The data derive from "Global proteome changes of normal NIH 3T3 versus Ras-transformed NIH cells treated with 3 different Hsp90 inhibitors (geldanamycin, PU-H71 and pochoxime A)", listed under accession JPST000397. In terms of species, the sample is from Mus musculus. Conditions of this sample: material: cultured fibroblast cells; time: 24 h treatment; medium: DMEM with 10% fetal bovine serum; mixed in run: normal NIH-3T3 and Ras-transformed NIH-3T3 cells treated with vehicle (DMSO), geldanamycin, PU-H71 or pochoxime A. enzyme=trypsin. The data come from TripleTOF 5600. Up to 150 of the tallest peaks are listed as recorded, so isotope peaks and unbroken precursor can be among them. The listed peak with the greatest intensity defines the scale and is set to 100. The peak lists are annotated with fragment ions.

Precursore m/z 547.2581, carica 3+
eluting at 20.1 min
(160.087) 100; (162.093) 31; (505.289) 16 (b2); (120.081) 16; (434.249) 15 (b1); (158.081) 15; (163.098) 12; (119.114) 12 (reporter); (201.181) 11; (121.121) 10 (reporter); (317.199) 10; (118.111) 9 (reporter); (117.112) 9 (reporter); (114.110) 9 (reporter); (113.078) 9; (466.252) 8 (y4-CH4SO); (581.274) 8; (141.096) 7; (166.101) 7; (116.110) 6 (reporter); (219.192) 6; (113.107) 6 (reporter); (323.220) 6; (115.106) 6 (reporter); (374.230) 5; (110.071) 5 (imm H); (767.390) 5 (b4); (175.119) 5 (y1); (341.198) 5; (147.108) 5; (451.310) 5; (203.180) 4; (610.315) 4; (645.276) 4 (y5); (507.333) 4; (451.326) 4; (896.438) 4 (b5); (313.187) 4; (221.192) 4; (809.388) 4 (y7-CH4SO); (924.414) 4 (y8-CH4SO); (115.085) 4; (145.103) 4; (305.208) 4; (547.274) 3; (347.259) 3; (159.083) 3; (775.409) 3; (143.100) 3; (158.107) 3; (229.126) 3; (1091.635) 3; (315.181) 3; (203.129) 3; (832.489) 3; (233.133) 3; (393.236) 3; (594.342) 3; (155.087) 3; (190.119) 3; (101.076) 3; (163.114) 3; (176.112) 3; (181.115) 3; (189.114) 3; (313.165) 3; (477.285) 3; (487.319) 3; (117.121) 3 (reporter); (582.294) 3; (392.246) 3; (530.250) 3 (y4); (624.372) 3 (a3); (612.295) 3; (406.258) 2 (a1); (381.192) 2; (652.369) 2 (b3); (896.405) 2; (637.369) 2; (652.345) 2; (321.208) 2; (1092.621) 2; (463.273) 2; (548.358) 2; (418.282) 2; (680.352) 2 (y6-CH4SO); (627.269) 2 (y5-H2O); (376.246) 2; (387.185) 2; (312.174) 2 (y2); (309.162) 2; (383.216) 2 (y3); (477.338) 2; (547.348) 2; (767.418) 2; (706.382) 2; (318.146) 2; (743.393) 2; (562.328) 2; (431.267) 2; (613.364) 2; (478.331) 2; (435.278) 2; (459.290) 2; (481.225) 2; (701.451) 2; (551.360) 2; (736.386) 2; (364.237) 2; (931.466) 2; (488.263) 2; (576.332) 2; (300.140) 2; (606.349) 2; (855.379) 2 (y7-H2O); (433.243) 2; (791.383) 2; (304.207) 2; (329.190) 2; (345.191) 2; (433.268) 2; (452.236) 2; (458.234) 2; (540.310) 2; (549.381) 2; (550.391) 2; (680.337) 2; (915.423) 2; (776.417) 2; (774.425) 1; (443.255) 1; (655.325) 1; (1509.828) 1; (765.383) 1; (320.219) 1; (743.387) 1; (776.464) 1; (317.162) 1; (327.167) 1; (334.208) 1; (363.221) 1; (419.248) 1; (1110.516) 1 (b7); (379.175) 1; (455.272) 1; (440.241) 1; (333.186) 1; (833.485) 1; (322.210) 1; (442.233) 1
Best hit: (itraq8)-EAFDEVDM(ox)AHR (99%)
Modifications: an iTRAQ 8-plex tag on the N-terminus and oxidation on M8 | Precursor error: -5.5 ppm | Share of listed intensity explained: 25% | From protein: ADP-ribosylhydrolase ARH3 (Adprs, Q8CG72) | Protein positions: 99-109 | Order not fixed by the main ion series: none